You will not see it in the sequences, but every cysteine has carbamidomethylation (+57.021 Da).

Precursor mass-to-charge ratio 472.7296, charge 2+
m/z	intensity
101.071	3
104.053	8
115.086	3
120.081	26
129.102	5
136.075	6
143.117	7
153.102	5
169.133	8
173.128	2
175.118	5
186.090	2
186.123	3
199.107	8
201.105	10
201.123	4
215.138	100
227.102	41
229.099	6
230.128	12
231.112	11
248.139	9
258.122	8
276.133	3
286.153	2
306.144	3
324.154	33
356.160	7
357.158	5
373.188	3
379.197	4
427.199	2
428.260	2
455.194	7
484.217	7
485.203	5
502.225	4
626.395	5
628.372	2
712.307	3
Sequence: QFPEPMPV (confidence 0.95)
Molecular formula: C44H65N9O12S
Precursor mass error: -2.8 ppm
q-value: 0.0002
From protein: BPI fold-containing family B member 2 (BPIFB2, Q8N4F0)
Location: 307-314
Neutral mass: 943.445 Da
Peptide ends: one end was not made by the enzyme
Stretches of unproven order: Q1-F2, P5-M6, P7-V8
Assigned peaks:
- 215.138: y2
- 276.133: b2
- 373.188: b3
- 502.225: b4
- 258.122: b2-H2O
- 356.160: b3-NH3
- 484.217: b4-H2O
- 485.203: b4-NH3
- 712.307: b6-H2O
- 101.071: a1
- 248.139: a2
- 199.107: internal PE-CO
- 201.105: internal PM-CO
- 227.102: internal PE
- 229.099: internal PM
- 306.144: internal PEP-H2O
- 324.154: internal PEP
- 455.194: internal PEPM
- 104.053: immonium M
- 120.081: immonium F

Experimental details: Organisms in this study: Mycobacterium tuberculosis and Homo sapiens. Conditions of this sample: extract: FASP tryptic digest. Proteins were digested with trypsin. Recorded with HCD fragmentation (instrument: Q Exactive).